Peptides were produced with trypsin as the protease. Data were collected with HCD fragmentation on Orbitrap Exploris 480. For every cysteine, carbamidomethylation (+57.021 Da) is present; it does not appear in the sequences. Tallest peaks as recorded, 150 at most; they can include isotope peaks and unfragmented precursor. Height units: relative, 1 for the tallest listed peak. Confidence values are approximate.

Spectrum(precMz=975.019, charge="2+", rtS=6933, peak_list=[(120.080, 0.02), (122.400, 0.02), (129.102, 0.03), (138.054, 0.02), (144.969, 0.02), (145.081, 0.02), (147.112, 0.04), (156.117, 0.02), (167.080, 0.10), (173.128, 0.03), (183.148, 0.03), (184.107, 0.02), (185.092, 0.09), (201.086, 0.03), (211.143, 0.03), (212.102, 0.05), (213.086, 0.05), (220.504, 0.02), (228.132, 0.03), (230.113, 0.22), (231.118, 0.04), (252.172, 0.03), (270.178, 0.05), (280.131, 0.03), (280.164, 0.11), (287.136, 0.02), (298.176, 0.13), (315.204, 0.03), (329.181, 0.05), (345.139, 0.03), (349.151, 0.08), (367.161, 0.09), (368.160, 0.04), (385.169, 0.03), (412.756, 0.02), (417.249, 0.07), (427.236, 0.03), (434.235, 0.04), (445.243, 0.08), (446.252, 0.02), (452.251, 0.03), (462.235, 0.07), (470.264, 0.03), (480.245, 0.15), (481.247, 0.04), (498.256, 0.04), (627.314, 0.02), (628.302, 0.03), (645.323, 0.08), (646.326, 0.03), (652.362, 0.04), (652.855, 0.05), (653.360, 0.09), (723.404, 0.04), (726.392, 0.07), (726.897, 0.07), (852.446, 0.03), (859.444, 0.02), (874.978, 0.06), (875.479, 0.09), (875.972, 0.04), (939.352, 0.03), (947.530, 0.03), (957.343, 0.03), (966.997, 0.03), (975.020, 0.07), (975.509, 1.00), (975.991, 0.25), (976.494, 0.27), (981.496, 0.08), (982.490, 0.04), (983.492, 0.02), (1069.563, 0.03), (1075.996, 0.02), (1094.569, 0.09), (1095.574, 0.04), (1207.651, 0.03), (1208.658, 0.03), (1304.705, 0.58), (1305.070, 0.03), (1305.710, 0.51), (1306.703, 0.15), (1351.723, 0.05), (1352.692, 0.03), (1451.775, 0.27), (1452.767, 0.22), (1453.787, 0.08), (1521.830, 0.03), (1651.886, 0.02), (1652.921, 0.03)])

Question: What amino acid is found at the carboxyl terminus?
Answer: Lysine, i.e. K.

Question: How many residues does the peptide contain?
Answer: 18 amino acid residues.

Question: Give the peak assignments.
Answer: imm(F) (120.080), y1-18 (129.102), y1 (147.112), internal-PS-18 (167.080), internal-PI-28 (183.148), internal-PS (185.092), b2 (201.086), internal-PI (211.143), b3-18 (280.131), internal-PSI-18 (280.164), internal-PSI (298.176), b4-18 (367.161), b4 (385.169), internal-PSIF (445.243), b5-18 (480.245), b5-18 iso1 (481.247), b5 (498.256), b6-18 (627.314), b6 (645.323), b6 iso1 (646.326), y6 (652.362), y12^2+ (652.855), y7 (723.404), y13^2+ (726.392), y13^2+ iso1 (726.897), y8 (852.446), y16^2+ (874.978), y16^2+ iso1 (875.479), precursor^2+ (975.020), y9 (981.496), y10 (1094.569), y10 iso1 (1095.574), y11 (1207.651), y11 iso1 (1208.658), y12 (1304.705), y12 iso1 (1305.710), y12 iso2 (1306.703), y13 (1451.775), y13 iso1 (1452.767), y15 (1651.886)

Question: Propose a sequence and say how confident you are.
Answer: {"EAPSIFPIIEEAGYTIAK": "confident, 99%"}

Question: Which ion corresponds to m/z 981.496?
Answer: m/z 981.496 represents y9, namely the last 9 residues (EEAGYTIAK), charge 1+.

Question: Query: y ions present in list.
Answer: y1, y6, y7, y8, y9, y10, y11, y12, y13, y15 and y16.

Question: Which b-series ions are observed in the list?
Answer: b2, b4, b5 and b6.

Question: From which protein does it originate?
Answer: Alkaline phosphatase 3 (phoB_2, A0A6N2X5A1, Bacteroides intestinalis), residues 178 to 195; the same sequence is also encoded elsewhere (other genes: 7).